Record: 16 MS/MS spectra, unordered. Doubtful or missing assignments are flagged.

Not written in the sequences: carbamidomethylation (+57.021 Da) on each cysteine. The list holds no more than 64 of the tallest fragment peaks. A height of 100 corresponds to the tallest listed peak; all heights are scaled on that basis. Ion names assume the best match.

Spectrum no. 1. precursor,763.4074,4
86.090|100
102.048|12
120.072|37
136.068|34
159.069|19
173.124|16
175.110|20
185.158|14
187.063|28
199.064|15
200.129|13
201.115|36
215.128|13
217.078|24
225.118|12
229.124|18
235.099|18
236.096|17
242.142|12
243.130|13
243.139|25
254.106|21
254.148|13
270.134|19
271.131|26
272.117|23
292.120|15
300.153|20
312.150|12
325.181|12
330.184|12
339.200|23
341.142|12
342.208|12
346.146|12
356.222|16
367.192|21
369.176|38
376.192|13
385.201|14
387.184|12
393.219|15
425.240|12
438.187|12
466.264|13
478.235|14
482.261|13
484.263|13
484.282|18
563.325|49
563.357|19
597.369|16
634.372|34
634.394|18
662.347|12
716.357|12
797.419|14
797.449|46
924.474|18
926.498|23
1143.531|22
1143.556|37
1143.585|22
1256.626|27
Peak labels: [(393.219, "y3 +FAR"), (563.325, "y5 +GL"), (634.372, "y6 +A"), (797.419, "y7 +Y"), (1143.531, "y10 +GCE"), (1256.626, "y11 +I"), (300.153, "b3 +DAL"), (387.184, "b4 +S"), (716.357, "b7 +LSE"), (926.498, "b9 +IP"), (376.192, "y3-NH3"), (369.176, "b4-H2O"), (482.261, "b5-H2O")]
Top hit: DALSLSEIPSSLVIVGGGVIGCEYAGLFAR
Reliability: high
Molecular formula: C136H220N34O43S
Bonds covered: 10 of 29
Taxon: Bacillus subtilis
Neutral mass: 3049.600 Da

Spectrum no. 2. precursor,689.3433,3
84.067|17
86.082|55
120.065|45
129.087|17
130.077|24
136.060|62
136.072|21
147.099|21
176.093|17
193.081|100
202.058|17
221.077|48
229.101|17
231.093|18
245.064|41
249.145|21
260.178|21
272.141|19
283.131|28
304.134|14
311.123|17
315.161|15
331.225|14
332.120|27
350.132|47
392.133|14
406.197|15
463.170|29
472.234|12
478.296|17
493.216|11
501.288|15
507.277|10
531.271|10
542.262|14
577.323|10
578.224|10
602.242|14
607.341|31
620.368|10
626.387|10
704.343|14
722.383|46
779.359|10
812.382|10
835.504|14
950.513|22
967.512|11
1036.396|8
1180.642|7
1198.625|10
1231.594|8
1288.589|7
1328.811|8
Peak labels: [(478.296, "y4"), (607.341, "y5 +E"), (722.383, "y6 +D"), (350.132, "b3 +GYE"), (531.271, "y9-H2O^2"), (332.120, "b3-H2O")]
Top hit: GYEILYFTEDIDEFAIK
Reliability: high
Molecular formula: C98H140N18O31
Bonds covered: 4 of 16
Taxon: Bacillus subtilis
Neutral mass: 2065.008 Da

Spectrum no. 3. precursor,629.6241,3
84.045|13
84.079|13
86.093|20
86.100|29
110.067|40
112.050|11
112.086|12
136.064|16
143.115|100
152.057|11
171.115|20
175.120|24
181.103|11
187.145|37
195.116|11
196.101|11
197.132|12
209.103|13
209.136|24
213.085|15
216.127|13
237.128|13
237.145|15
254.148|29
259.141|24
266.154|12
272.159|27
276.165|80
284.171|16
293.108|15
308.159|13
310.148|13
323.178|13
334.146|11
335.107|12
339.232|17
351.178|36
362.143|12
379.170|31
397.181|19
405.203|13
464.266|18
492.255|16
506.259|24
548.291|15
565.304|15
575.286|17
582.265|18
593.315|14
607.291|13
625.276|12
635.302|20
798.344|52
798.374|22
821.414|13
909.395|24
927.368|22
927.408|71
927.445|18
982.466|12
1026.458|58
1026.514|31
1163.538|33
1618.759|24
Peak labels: [(175.120, "y1 +R"), (276.165, "y2 +T"), (405.203, "y3 +E"), (506.259, "y4 +T"), (635.302, "y5 +E"), (798.374, "y6 +Y"), (927.408, "y7 +E"), (1026.458, "y8 +V"), (1163.538, "y9 +H"), (582.265, "y9^2"), (171.115, "b2 +GI"), (272.159, "b3 +T"), (259.141, "y2-NH3"), (909.395, "y7-H2O"), (1618.759, "y14-H3PO4"), (254.148, "b3-H2O"), (84.045, "E-H2O immonium"), (112.086, "R-NH3 immonium")]
Top hit: GITIS(+79.97)TAHVEYETETR
Reliability: moderate
Other candidates: GIT(+79.97)ISTAHVEYETETR - very low; GITIST(+79.97)AHVEYETETR - very low
Taxon: Bacillus subtilis
Neutral mass: 1885.850 Da

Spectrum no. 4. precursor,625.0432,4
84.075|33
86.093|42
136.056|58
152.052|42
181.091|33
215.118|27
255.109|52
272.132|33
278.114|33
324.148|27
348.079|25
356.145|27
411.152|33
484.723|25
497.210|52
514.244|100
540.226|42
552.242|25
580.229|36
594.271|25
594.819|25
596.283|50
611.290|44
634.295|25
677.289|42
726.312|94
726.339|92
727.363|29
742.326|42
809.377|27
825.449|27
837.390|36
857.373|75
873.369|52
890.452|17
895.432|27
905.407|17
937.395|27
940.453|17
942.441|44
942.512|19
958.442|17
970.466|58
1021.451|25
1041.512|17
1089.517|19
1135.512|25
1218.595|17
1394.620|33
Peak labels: [(1089.517, "y10"), (272.132, "b2 +DR"), (514.244, "b4 +QN"), (611.290, "b5 +P"), (726.312, "b6 +D"), (873.369, "b7 +M(+15.99)"), (970.466, "y9-H2O"), (1394.620, "y13-H2O"), (255.109, "b2-NH3"), (497.210, "b4-NH3"), (594.271, "b5-NH3"), (484.723, "b8-H2O^2"), (677.289, "PPETDH internal")]
Top hit: DRQNPDM(+15.99)LVPPETDHGTVSNMK
Reliability: low
Other candidates: DRQNPDMLVPPETDHGTVSNM(+15.99)K - very low
Taxon: Bacillus subtilis
Neutral mass: 2496.144 Da

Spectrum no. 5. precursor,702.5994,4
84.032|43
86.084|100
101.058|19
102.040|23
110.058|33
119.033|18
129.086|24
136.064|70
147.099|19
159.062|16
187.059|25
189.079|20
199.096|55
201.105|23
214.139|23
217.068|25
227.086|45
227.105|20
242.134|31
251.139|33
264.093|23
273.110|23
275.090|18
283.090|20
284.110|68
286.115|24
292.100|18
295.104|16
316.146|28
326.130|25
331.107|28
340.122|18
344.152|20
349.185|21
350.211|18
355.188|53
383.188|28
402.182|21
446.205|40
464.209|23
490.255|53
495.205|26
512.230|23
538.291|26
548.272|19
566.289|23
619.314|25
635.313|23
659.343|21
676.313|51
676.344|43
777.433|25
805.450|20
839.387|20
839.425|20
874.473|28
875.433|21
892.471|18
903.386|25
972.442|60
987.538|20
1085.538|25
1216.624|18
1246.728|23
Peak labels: [(490.255, "y5"), (619.314, "y6 +E"), (676.313, "y7 +G"), (839.387, "y8 +Y"), (316.146, "b3 +SEV"), (566.289, "b5 +LH"), (903.386, "b8 +S(+79.97)GI"), (548.272, "b5-H2O"), (635.313, "b6-H3PO4"), (538.291, "a5")]
Top hit: SEVLHS(+79.97)GISIIQIPEGVEYGEGNTAK
Reliability: low
Other candidates: SEVLHSGIS(+79.97)IIQIPEGVEYGEGNTAK - very low; S(+79.97)EVLHSGISIIQIPEGVEYGEGNTAK - very low
Taxon: Bacillus subtilis
Neutral mass: 2806.368 Da

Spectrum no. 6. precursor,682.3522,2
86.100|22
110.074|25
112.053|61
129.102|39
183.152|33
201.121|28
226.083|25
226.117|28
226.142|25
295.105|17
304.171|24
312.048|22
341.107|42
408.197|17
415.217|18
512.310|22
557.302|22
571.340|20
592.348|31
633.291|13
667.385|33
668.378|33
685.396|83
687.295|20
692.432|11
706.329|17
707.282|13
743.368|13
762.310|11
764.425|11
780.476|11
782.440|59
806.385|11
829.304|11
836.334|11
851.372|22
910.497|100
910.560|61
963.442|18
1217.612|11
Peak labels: [(685.396, "y6"), (910.497, "y8 +PQ"), (512.310, "y9^2 +I"), (226.083, "b2 +(-17.03)-QN"), (341.107, "b3 +D"), (1217.612, "b11"), (129.102, "y1-H2O"), (667.385, "y6-H2O"), (668.378, "y6-NH3")]
Top hit: (-17.03)-QNDIPQPIRGDK
Reliability: high
Molecular formula: C58H94N18O20
Bonds covered: 5 of 11
Taxon: Bacillus subtilis
Neutral mass: 1362.690 Da

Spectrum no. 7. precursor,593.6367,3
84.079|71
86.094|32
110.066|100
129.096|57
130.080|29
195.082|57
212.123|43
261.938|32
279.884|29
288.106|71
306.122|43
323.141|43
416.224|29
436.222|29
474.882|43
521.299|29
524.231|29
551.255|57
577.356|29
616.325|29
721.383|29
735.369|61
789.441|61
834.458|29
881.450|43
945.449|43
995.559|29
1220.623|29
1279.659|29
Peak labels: [(945.449, "y7"), (323.141, "b3 +HGQ"), (436.222, "b4 +L"), (551.255, "b5 +D"), (834.458, "b8 +AVI"), (881.450, "y7-CH4SO"), (1279.659, "y11-CH4SO"), (306.122, "b3-NH3"), (84.079, "K-NH3 immonium"), (86.094, "L/I immonium")]
Top hit: HGQLDAVIHRDDM(+15.99)KK
Reliability: high
Molecular formula: C74H123N25O24S
Bonds covered: 4 of 14
Taxon: Bacillus subtilis
Neutral mass: 1777.888 Da

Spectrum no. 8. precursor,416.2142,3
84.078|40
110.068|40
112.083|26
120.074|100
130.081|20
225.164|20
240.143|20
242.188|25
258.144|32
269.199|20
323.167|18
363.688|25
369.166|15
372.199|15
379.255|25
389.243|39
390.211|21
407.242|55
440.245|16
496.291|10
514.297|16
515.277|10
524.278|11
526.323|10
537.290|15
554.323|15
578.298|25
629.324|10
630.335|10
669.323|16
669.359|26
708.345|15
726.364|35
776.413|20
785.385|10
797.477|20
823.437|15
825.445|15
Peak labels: [(578.298, "y5"), (554.323, "b4"), (669.359, "b5 +D"), (726.364, "b6 +G"), (363.688, "b6^2"), (825.445, "b7 +V"), (258.144, "y2-NH3"), (514.297, "y5-CH4SO"), (629.324, "y6-CH4SO"), (389.243, "b3-H2O"), (537.290, "b4-NH3"), (708.345, "b6-H2O"), (379.255, "a3"), (526.323, "a4")]
Top hit: RIHFDGVM(+15.99)QK
Reliability: high
Molecular formula: C54H87N17O15S
Bonds covered: 4 of 9
Taxon: Bacillus subtilis
Neutral mass: 1245.621 Da

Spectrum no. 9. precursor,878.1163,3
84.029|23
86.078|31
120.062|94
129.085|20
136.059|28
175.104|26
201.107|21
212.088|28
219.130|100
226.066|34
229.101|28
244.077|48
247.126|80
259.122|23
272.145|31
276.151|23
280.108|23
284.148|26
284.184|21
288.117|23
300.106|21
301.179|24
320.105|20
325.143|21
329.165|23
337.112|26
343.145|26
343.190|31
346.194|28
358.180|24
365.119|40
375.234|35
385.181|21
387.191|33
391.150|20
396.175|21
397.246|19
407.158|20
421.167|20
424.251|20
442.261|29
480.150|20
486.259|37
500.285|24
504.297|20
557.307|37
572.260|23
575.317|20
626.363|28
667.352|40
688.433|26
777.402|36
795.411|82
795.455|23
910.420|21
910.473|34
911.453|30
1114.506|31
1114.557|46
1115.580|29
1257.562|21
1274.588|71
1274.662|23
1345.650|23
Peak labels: [(375.234, "y3 +VTR"), (667.352, "y5 +YE"), (795.411, "y6 +Q"), (910.420, "y7 +D"), (1114.506, "y9 +GF"), (575.317, "b6"), (486.259, "y4-H2O"), (777.402, "y6-H2O"), (557.307, "b6-H2O")]
Top hit: FVVASALVENVASACGFDQYEVTR
Reliability: high
Molecular formula: C116H178N30O38S
Bonds covered: 6 of 23
Taxon: Bacillus subtilis
Neutral mass: 2631.327 Da

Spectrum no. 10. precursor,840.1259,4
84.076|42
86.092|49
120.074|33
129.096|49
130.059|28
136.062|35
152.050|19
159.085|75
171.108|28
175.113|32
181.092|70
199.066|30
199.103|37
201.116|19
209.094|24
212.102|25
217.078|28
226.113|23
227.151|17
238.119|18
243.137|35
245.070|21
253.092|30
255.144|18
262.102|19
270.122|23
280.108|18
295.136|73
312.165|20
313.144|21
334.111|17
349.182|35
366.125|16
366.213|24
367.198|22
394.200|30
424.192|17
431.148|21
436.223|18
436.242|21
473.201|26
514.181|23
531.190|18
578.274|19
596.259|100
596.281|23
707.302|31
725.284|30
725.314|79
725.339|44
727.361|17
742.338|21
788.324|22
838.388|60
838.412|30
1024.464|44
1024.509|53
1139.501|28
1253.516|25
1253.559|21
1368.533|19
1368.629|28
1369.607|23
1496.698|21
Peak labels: [(436.223, "y3 +FNR"), (596.259, "y4 +C"), (725.314, "y5 +E"), (838.388, "y6 +I"), (1024.464, "y7 +W"), (1139.501, "y8 +D"), (1253.516, "y9 +N"), (212.102, "b3 +GGP"), (707.302, "y5-H2O"), (295.136, "b4-H2O"), (473.201, "NKDD internal")]
Top hit: GGPTVWM(+15.99)NKDDAEDTDIKDNDWIECFNR
Reliability: high
Molecular formula: C142H209N39O52S2
Bonds covered: 8 of 27
Taxon: Bacillus subtilis
Neutral mass: 3356.474 Da

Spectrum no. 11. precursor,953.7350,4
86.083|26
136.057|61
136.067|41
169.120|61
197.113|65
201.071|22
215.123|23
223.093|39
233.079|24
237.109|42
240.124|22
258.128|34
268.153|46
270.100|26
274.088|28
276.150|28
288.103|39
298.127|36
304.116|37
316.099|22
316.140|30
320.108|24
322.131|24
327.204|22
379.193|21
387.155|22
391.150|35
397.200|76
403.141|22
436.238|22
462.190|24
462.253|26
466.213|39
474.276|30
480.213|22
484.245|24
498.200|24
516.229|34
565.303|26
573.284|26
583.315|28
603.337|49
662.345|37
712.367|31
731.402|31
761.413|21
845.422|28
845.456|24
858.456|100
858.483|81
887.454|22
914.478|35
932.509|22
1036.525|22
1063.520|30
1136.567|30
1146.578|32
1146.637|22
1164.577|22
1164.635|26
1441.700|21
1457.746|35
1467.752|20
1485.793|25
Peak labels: [(462.253, "y4"), (662.345, "y6 +AE"), (761.413, "y7 +V"), (858.456, "y8 +P"), (474.276, "b4"), (603.337, "b5 +E"), (731.402, "b6 +Q"), (845.422, "b7 +N"), (1063.520, "b9 +SM"), (573.284, "y5-H2O")]
Top hit: RLGFEQNSMTYGTYASYSAVISDAELVPVAESVEK
Reliability: low
Neutral mass: 3810.911 Da

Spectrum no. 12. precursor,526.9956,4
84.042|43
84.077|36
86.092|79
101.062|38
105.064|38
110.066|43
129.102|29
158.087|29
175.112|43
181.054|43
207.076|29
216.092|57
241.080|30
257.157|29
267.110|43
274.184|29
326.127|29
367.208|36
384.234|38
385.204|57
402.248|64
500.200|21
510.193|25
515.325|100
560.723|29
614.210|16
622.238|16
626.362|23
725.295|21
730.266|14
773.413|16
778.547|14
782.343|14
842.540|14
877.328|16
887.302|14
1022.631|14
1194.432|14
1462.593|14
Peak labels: [(274.184, "y2 +VR"), (402.248, "y3 +Q"), (515.325, "y4 +L"), (725.295, "b6"), (560.723, "b9^2 +HEE"), (1462.593, "b12 +LND"), (257.157, "y2-NH3"), (626.362, "y5-NH3")]
Top hit: SQEEHNHEELNDQLQVR
Reliability: high
Molecular formula: C85H133N29O34
Bonds covered: 6 of 16
Taxon: Bacillus subtilis
Neutral mass: 2103.953 Da

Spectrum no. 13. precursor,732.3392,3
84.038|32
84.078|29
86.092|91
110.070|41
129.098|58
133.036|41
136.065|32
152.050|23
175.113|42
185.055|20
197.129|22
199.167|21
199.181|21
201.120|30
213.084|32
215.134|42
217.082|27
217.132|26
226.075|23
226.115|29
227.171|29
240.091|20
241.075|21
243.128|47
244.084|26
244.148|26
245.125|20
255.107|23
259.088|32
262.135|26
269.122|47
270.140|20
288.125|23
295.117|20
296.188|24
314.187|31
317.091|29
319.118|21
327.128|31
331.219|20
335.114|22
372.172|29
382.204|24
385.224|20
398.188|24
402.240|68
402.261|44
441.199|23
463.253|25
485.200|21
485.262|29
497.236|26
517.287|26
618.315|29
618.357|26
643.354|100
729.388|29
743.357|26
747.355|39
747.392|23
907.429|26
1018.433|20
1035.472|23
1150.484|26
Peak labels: [(402.240, "y4"), (618.315, "y6 +TD"), (747.355, "y7 +E"), (1035.472, "y9 +QC"), (1150.484, "y10 +D"), (485.262, "b4"), (314.187, "y3-NH3"), (385.224, "y4-NH3"), (1018.433, "y9-NH3"), (199.181, "a2")]
Top hit: ILEELSSCLDQCETDAGVR
Reliability: high
Molecular formula: C88H147N25O36S2
Bonds covered: 6 of 18
Taxon: Bacillus subtilis
Neutral mass: 2193.996 Da

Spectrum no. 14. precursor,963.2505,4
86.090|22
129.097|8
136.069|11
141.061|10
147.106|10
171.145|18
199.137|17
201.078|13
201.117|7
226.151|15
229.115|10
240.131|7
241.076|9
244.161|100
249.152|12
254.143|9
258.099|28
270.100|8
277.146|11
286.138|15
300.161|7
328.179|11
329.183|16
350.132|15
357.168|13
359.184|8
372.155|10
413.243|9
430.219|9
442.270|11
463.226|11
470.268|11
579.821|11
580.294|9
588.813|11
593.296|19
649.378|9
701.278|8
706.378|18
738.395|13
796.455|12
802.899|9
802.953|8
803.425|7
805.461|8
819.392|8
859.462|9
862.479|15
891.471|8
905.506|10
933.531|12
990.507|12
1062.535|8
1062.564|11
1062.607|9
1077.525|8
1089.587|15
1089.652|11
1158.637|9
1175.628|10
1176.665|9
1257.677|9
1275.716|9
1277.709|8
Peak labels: [(244.161, "y2 +PK"), (593.296, "y5 +YAD"), (706.378, "y6 +I"), (805.461, "y7 +V"), (862.479, "y8 +G"), (1062.535, "y10 +AE"), (1175.628, "y11 +I"), (649.378, "b6"), (990.507, "b9 +FHG"), (1089.587, "b10 +V"), (588.813, "b11^2 +S"), (738.395, "b14^2 +VEA"), (802.899, "b15^2 +E"), (859.462, "b16^2 +L"), (1257.677, "b12-H2O"), (286.138, "EGV internal"), (372.155, "GGQE internal"), (413.243, "VELA internal")]
Top hit: VVELAHFHGVSVEAELGTVGGQEDDVIAEGVIYADPK
Reliability: high
Molecular formula: C171H265N43O58
Bonds covered: 14 of 36
Taxon: Bacillus subtilis
Neutral mass: 3848.973 Da

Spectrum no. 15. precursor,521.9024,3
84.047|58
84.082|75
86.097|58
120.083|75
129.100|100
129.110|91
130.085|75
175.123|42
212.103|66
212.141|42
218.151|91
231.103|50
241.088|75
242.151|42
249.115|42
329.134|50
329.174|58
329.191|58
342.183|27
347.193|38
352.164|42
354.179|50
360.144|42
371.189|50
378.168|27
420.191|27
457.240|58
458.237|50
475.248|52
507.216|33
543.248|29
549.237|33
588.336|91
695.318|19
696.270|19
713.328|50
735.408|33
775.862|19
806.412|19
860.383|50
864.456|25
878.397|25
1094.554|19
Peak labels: [(218.151, "y2 +AK"), (347.193, "y3 +E"), (475.248, "y4 +Q"), (588.336, "y5 +L"), (735.408, "y6 +F"), (864.456, "y7 +E"), (1094.554, "y9 +TE"), (695.318, "y11^2 +S(+79.97)K"), (130.085, "y1-NH3"), (457.240, "y4-H2O"), (878.397, "b8-H3PO4"), (84.082, "K-NH3 immonium"), (86.097, "L/I immonium"), (120.083, "F immonium")]
Top hit: SSS(+79.97)KTEEFLQEAK
Reliability: low
Other candidates: SSSKT(+79.97)EEFLQEAK - very low; SS(+79.97)SKTEEFLQEAK - very low; S(+79.97)SSKTEEFLQEAK - very low
Taxon: Bacillus subtilis
Neutral mass: 1562.685 Da

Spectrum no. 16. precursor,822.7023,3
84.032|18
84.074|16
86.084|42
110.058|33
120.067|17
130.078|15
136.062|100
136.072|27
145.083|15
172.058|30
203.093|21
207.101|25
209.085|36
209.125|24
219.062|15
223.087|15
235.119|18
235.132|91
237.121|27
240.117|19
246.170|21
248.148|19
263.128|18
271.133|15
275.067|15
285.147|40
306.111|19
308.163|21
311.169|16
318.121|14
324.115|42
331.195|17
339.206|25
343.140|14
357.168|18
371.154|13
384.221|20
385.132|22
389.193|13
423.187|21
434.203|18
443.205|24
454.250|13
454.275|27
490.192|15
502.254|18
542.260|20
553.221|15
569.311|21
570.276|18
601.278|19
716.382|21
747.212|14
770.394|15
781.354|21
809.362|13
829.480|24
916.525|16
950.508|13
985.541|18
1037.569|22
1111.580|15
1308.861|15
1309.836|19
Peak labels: [(454.275, "y4"), (569.311, "y5 +D"), (716.382, "y6 +F"), (434.203, "b4")]
Top hit: YVNGLESSAEDMSS(+79.97)SLFDAHVK
Reliability: very low
Other candidates: YVNGLESSAEDMS(+79.97)SSLFDAHVK - very low; YVNGLESSAEDMSSS(+79.97)LFDAHVK - very low
Neutral mass: 2465.085 Da

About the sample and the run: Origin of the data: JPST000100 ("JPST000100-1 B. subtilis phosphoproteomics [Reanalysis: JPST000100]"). The analysed material came from Bacillus subtilis. Digested with trypsin. The instrument in this experiment was TripleTOF 5600.